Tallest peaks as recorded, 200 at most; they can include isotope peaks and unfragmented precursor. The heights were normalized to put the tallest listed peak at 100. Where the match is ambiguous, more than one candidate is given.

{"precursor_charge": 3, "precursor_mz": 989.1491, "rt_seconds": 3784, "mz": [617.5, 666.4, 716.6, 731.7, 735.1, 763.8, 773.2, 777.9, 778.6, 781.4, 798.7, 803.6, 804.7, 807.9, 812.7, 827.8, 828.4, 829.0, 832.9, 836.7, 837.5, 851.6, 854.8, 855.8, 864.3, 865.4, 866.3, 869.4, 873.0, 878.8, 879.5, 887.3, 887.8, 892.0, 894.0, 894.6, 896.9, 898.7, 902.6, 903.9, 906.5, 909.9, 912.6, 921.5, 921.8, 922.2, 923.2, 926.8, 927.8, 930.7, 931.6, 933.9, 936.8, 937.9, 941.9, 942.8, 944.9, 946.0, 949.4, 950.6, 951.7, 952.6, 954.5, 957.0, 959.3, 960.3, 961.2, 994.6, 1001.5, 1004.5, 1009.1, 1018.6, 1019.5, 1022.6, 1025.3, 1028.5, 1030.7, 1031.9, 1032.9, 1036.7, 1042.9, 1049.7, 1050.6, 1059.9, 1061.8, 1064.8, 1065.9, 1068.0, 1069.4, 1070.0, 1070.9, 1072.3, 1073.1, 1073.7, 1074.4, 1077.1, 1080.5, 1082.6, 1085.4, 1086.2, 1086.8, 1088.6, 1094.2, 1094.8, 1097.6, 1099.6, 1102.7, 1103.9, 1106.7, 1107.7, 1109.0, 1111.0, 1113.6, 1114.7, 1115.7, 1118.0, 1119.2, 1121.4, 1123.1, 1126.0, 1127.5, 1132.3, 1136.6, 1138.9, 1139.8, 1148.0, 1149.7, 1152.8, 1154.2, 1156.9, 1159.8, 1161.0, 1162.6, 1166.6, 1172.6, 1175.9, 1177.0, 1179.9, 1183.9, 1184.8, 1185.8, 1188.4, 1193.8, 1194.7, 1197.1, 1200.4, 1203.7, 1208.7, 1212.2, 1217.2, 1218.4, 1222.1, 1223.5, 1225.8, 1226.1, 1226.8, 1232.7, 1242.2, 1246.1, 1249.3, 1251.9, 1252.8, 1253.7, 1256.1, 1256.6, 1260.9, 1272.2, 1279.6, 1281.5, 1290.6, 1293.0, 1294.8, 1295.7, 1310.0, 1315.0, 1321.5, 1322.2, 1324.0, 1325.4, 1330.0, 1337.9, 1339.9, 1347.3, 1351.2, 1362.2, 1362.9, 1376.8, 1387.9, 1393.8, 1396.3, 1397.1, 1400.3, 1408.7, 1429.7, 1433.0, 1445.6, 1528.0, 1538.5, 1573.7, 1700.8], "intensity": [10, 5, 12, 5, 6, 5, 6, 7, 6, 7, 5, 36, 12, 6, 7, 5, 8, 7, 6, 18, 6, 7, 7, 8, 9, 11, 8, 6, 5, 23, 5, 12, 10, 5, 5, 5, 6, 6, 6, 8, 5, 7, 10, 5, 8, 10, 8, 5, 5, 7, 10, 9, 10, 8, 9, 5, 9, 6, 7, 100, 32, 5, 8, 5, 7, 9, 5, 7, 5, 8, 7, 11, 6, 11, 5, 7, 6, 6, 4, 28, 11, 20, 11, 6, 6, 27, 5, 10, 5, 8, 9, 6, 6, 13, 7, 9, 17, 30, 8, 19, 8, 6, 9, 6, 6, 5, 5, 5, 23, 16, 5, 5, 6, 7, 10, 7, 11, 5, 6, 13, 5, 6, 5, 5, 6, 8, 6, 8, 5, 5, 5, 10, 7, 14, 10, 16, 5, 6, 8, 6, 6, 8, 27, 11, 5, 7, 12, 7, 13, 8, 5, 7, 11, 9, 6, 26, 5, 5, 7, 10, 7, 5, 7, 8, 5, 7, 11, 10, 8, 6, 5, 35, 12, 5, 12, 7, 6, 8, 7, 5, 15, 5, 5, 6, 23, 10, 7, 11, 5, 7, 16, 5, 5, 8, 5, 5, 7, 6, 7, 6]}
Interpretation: DQPENGHLGFQDSFVTSGVFSVTELVR (confident)
PTMs: none
Molecular formula: C131H197N35O44
Monoisotopic mass: 2964.4254 Da
Mass error: +0.0 ppm
Source protein: Nuclear factor 1 A-type (Nfia, Q02780)
Species: Mus musculus
Residues the ladder does not order: D1-F14, E24-R27
Fragment annotation: 617.5 = y5 | 716.6 = y6 | 803.6 = y7 | 804.7 = y7 iso1 | 836.7 = b15(2+) | 887.3 = b16(2+) | 950.6 = y8 | 951.7 = y8 iso1 | 1049.7 = y9 | 1050.6 = y9 iso1 | 1106.7 = y10 | 1107.7 = y10 iso1 | 1193.8 = y11 | 1194.7 = y11 iso1 | 1225.8 = b23(2+) | 1294.8 = y12 | 1295.7 = y12 iso1 | 1337.9 = b25-H2O(2+) | 1393.8 = y13

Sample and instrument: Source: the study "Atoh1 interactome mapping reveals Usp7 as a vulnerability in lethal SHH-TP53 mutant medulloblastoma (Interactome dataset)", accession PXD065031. The sample comes from Mus musculus. Recorded for this sample: material: SHH medulloblastoma tumor; health: SHH medulloblastoma; extract: Flag/HA tandem affinity purification, on-bead trypsin digest. Proteins were subjected to digestion with trypsin. Fragmentation was carried out by CID, with LTQ Orbitrap Velos as the instrument. Fragments were measured at unit resolution, so match them within 0.5 m/z.